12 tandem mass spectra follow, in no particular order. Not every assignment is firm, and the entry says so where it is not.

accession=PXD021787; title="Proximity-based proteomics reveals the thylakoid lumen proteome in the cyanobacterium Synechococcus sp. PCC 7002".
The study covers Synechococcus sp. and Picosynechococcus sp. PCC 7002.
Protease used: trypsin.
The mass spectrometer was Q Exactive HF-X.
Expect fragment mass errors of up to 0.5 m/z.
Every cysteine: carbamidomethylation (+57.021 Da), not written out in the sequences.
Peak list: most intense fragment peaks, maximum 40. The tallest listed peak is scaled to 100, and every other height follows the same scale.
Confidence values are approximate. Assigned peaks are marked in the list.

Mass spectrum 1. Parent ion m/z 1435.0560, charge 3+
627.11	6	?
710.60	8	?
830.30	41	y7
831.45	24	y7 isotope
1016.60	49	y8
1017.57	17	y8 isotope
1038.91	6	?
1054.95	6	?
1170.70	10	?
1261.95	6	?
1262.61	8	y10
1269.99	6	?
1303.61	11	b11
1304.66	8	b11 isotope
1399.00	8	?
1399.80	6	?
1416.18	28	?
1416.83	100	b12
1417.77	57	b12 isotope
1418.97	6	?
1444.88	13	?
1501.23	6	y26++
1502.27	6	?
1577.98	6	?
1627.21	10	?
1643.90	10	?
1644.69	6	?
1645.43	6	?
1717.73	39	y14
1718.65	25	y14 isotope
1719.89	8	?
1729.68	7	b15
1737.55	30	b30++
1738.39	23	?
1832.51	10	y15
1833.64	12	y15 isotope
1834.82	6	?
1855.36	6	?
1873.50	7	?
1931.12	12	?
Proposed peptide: IYTAEIQKNELIPSETVLTLDVDPDNEFVWPEESLQK
Probability correct: 0.90
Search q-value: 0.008
Protein match: NAD(P)H-quinone oxidoreductase subunit M (ndhM, B1XPU8)
Stretches of unproven order: I1-L11, P13-E15, T16-V22, P24-E27, F28-V29, P31-K37

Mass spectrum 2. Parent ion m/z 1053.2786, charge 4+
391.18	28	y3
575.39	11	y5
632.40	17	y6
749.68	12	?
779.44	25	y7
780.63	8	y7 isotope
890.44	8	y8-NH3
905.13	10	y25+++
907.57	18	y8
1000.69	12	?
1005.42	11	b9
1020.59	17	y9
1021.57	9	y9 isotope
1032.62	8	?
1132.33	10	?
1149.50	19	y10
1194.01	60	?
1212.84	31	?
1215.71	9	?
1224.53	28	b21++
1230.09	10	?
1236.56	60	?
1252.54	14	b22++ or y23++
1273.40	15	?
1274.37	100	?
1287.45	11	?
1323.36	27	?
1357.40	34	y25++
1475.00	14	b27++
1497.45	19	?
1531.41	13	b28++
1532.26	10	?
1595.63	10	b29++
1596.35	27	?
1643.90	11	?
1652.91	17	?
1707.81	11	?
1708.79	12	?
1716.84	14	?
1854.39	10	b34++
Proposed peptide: VPQFITTFASYNQPLPDQHVYGSGNDALEIQFGAIFPK
Probability correct: 0.90
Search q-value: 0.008
Protein match: Phycobiliprotein ApcE (apcE, O68973)
Stretches of unproven order: V1-A9, S10-Q13, P14-Y21, G22-A27, F36-K38

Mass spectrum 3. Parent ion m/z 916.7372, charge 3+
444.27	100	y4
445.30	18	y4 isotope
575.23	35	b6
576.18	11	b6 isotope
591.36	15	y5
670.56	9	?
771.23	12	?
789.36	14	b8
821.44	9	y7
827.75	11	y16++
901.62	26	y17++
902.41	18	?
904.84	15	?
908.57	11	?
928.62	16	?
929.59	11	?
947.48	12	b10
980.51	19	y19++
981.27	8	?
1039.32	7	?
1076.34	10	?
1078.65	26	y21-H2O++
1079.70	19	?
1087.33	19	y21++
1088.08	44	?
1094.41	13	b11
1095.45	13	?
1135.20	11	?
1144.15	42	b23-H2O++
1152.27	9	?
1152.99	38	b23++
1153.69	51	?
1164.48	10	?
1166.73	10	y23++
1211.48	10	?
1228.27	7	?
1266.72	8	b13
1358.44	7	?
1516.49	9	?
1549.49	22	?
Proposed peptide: TTDVTGTISAFTADDGSSAEMVM[Oxidation]PGDR
Probability correct: 0.50
Other contenders: TTDVTGTISAFTADDGSSAEM[Oxidation]VMPGDR - 0.40
Too few site-determining ions to place the modification firmly.
Protein match: Elongation factor Tu (tuf, B1XI63)

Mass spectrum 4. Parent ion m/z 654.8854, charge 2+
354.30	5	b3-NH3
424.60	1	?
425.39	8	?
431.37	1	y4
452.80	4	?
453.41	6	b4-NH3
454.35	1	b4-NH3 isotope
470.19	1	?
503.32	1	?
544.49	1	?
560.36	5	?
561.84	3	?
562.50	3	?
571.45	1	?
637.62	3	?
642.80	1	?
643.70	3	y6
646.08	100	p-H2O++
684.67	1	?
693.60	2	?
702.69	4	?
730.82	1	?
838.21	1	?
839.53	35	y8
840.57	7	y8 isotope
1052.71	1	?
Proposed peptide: QQNVPVVLAVNK
Probability correct: 0.90
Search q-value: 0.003
Protein match: GTPase Der (der, B1XLH8)
Stretches of unproven order: Q1-V4, P5-V6, V7-L8, A9-K12

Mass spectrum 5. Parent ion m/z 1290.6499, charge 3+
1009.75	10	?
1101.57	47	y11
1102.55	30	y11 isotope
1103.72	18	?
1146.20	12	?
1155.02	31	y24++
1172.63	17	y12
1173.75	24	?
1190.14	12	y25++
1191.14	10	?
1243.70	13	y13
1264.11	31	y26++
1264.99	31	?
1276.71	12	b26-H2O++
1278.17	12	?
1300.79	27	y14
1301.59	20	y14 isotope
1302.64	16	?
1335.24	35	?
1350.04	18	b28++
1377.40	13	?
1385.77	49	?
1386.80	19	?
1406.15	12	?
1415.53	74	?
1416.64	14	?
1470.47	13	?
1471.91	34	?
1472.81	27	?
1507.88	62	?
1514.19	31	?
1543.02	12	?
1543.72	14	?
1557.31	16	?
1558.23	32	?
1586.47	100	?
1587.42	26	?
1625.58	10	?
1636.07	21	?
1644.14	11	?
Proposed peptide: LISDGDVSAAICAAFAGTNIHALMGIGAAPEGVISAAAMR
Probability correct: 0.60

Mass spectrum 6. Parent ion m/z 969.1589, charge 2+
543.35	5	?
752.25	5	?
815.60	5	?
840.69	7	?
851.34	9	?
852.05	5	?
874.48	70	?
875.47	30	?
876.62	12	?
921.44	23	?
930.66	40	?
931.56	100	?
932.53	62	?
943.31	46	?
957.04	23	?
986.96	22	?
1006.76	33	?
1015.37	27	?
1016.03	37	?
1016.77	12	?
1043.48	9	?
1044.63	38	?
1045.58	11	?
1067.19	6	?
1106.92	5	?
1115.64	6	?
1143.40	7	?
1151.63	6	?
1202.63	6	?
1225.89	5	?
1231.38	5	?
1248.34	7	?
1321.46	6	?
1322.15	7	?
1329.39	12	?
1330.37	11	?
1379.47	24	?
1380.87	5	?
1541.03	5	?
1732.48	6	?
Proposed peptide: not identified

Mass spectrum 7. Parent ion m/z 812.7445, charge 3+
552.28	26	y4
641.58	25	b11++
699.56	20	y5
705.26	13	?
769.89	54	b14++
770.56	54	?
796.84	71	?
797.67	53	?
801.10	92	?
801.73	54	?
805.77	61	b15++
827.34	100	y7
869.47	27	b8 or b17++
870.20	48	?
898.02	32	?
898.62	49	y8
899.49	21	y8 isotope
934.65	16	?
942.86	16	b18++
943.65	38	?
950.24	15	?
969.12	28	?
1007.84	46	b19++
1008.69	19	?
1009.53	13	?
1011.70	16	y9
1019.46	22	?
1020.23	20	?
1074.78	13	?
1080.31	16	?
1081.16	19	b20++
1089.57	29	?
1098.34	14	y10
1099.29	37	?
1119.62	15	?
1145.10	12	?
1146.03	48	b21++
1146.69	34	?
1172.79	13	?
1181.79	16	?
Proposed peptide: GRDPVTNEILWGSLAGAFEFEK
Probability correct: 0.99
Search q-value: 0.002
Protein match: Phycocyanobilin lyase CpcT (cpcT, B1XI94)
Stretches of unproven order: G1-W11, G16-A17

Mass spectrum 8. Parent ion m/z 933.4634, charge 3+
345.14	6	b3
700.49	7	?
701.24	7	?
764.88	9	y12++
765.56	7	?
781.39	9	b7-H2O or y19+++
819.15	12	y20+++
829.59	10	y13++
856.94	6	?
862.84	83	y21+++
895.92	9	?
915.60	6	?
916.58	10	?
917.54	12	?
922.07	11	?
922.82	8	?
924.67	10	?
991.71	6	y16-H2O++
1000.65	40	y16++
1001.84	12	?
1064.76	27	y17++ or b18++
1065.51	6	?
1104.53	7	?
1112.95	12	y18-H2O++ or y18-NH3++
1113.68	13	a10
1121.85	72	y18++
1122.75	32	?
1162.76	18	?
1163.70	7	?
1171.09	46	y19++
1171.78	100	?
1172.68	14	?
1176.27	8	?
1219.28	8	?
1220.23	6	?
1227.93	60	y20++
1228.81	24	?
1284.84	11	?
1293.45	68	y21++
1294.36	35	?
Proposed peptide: NVMIVNKENVEESNREELGYYIR
Probability correct: 0.90
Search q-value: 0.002
Protein match: Glucose-1-phosphate adenylyltransferase (glgC, B1XLF1)
Stretches of unproven order: N1-V2, N6-K7, E8-V10, E12-R23

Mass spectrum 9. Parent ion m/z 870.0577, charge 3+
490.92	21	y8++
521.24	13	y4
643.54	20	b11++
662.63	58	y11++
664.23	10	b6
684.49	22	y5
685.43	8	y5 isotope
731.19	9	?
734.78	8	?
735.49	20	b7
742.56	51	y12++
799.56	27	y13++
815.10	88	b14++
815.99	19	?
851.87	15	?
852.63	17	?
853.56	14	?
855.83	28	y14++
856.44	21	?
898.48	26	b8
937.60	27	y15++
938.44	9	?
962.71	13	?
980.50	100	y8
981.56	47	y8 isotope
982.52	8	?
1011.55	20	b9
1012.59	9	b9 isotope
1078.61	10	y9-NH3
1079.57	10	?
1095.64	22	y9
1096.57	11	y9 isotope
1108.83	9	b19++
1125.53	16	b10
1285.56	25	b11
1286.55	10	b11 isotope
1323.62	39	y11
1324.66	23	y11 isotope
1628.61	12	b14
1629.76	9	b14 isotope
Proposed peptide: YDKGEAAYLNCPMDPAQYQAFR
Probability correct: 0.99
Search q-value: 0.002
Protein match: Methylenetetrahydrofolate--tRNA-(uracil-5-)-methyltransferase TrmFO (trmFO, B1XK17)
Stretches of unproven order: Y1-A6, P12-M13, P15-Q17, A20-R22

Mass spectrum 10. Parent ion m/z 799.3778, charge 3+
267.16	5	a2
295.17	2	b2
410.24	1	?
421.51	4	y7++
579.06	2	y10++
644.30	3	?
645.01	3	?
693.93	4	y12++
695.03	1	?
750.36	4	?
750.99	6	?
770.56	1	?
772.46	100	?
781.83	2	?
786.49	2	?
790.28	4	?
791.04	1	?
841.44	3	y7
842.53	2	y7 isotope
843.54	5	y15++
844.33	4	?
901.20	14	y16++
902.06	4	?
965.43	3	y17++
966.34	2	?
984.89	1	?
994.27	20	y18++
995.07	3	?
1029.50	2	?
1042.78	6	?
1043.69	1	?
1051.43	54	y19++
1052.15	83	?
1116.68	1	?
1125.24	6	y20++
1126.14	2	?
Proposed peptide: FFDGEDSVLVMAEDPAVRENR
Probability correct: 0.99
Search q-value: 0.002
Protein match: Glycine--tRNA ligase beta subunit (glyS, B1XK79)
Stretches of unproven order: S7-L9, V10-M11, A12-D14, P15-R21

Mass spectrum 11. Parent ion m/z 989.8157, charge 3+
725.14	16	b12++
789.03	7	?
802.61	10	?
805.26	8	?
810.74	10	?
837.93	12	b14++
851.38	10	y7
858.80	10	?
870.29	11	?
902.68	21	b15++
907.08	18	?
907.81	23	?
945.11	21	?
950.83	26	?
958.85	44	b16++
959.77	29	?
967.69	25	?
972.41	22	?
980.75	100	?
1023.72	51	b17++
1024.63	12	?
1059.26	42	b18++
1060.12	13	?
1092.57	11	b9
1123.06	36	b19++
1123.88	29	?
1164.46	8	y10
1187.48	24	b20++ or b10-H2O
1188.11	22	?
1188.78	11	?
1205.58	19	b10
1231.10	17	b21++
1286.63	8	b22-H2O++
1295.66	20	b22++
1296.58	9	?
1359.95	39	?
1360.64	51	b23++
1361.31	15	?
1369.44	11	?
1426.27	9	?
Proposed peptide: MIHLINQLEIKDPEELEAQESEEMV
Probability correct: 0.99
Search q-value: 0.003
Protein match: Ribosome-binding factor A (rbfA, B1XLD1)
Stretches of unproven order: M1-E9, K11-D12, P13-E14, E20-S21, M24-V25

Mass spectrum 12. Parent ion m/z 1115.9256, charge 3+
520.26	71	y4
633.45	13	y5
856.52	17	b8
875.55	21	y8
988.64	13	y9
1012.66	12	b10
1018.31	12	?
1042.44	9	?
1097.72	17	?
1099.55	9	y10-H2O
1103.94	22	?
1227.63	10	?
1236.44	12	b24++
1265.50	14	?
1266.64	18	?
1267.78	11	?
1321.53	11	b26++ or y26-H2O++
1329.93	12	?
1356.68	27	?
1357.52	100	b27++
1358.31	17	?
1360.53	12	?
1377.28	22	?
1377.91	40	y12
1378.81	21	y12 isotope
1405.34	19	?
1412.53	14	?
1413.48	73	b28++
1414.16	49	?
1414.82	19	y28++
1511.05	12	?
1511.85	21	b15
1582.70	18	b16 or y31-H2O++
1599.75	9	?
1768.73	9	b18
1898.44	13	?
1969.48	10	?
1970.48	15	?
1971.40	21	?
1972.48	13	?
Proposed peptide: YILQPAGLGVGDTIIAGEEAPYEIGNALPLYK
Probability correct: 0.90
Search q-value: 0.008
Protein match: Large ribosomal subunit protein uL2 (rplB, B1XJT6)
Stretches of unproven order: Y1-Q4, P5-L8, G9-V10, G11-I15, A16-E18, E19-A20, P21-E23, G25-A27, P29-K32